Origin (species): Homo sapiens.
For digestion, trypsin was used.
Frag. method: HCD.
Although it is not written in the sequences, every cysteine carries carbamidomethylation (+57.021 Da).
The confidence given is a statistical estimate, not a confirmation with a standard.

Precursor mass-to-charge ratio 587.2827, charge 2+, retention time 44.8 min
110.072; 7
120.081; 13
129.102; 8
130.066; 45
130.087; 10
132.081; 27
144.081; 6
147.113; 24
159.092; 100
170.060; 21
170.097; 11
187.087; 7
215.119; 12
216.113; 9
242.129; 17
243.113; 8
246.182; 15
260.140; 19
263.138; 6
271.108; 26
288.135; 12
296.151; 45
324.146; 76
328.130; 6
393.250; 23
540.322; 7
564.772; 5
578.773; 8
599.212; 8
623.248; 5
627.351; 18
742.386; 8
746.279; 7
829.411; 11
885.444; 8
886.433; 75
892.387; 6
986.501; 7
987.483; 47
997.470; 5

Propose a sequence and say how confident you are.
* WTGSN[Deamidated]SFFVK (0.99)

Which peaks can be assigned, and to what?
- 120.081: Imm-F
- 129.102: y1-H2O
- 130.087: y1-NH3
- 147.113: y1
- 159.092: Imm-W
- 246.182: y2
- 260.140: a2
- 288.135: b2
- 393.250: y3
- 540.322: y4
- 578.773: precursor-NH3++
- 627.351: y5
- 742.386: y6
- 829.411: y7
- 886.433: y8
- 987.483: y9